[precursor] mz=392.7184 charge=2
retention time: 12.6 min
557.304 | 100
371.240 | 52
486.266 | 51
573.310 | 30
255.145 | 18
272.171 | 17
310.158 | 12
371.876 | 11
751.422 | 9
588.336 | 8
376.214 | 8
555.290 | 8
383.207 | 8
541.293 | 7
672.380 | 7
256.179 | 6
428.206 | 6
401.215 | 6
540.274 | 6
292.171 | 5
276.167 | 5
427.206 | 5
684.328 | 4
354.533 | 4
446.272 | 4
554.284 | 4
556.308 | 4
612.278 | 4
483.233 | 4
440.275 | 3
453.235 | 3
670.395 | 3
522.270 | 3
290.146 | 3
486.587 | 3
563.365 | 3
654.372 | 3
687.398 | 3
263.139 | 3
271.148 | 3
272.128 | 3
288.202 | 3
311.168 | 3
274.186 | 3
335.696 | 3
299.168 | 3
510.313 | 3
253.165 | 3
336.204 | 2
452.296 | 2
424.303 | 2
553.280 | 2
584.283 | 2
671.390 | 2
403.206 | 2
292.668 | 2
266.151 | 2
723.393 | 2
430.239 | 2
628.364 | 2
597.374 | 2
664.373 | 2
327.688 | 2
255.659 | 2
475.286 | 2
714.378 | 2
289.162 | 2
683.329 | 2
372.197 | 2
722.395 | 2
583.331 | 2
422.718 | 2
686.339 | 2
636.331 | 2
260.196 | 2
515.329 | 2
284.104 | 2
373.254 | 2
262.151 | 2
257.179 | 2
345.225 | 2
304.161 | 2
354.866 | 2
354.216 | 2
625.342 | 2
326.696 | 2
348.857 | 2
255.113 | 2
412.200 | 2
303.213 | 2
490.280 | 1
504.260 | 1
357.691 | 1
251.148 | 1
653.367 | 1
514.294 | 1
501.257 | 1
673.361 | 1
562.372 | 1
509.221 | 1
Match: GGIADVPR (confidence 99%)
Calculated monoisotopic mass: 783.4239 Da
Mass error: -2.1 ppm
Explained intensity: 46%
Backbone bonds with an ion: 5 of 7
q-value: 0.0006
Taxon: Myxococcus xanthus
Stretches of unproven order: P7-R8
Peaks accounted for:
255.145: y2-NH3
272.171: y2
299.168: b4
326.696: y6-H2O^2
335.696: y6^2
354.216: y3-NH3
371.240: y3
486.266: y4
540.274: y5-NH3
557.304: y5
653.367: y6-NH3
670.395: y6
Apparently also in the isolation window: RVPVPDHVVR, charge 3, m/z 391.90; its peaks: b2 256.179, y2 274.186, y3 373.254, b4 452.296, y4 510.313, y5 625.342, b6 664.373, y6 722.395

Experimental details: Material from Myxococcus xanthus was analysed. Recorded for this sample: material: cells; treatment: biotin 100 µM and cephalexin 35 µg/ml; time: 4 h; medium: 1% CTT liquid medium; extract: streptavidin enrichment of biotinylated proteins, on-bead tryptic digest. Peptides were generated by digestion with trypsin. Precursors were fragmented using HCD; instrument: Orbitrap Exploris 480.